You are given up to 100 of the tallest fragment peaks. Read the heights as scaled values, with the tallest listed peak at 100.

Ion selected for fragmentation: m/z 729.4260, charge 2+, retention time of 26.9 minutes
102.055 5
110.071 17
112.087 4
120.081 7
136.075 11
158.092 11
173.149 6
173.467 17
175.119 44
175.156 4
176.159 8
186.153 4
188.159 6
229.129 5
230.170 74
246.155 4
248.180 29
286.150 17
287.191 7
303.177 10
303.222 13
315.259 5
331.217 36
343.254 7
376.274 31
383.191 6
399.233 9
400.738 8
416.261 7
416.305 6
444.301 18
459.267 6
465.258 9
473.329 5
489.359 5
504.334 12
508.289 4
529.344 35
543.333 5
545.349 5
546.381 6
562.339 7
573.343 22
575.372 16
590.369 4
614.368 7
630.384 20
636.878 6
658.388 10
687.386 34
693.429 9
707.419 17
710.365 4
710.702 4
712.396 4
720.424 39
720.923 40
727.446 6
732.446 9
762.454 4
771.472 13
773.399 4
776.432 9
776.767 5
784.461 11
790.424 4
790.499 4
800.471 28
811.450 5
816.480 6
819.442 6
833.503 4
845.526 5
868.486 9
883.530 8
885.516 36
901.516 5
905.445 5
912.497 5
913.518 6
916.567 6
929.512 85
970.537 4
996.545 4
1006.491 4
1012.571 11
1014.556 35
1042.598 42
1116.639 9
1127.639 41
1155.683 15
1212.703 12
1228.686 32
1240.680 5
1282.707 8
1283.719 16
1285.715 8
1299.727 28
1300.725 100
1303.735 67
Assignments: 175.119 y1+ +R | 246.155 y2+ +A | 303.177 y3+ +G | 416.261 y4+ +L | 529.344 y5+ +L | 658.388 y6+ +E | 771.472 y7+ +L | 885.516 y8+ +N | 1014.556 y9+ +E | 1127.639 y10+ +I | 331.217 b1+ +(tmt)-T | 444.301 b2+ +I | 573.343 b3+ +E | 687.386 b4+ +N | 800.471 b5+ +L | 929.512 b6+ +E | 1042.598 b7+ +L | 1155.683 b8+ +L | 1212.703 b9+ +G | 158.092 y1-NH3+ | 229.129 y2-NH3+ | 286.150 y3-NH3+ | 399.233 y4-NH3+ | 868.486 y8-NH3+ | 996.545 y9-H2O+ | 303.222 a1+ | 416.305 a2+ | 545.349 a3+ | 901.516 a6+ | 720.424 precursor-H2O++ | 102.055 immonium E | 112.087 immonium R-NH3 | 230.170 intact tag | 720.923 precursor-H2O++ isotope
Top hit: (tmt)-TIENLELLGAR (confidence 99%)
Modifications: a TMT 6/10/11-plex tag on the N-terminus
Elemental formula: C61[13C]4H113N16[15N]O20
Mass error: -5.3 ppm
Explained intensity: 51%
Backbone bonds with an ion: 10 of 10
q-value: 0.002
Protein's organism: Chaetomium thermophilum
Measured neutral mass: 1456.837 Da
Order not shown by the fragments: none

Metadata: Source species: Thermochaetoides thermophila. Conditions of this sample: strain: CGMCC 3.17990; material: mycelium; medium: CCM medium; time: 3 days growth; temperature: 30, 50 and 55 °C mixed in one TMT set; fraction: 4. Enzyme used for proteolysis: trypsin. Acquired on Q Exactive Plus with HCD.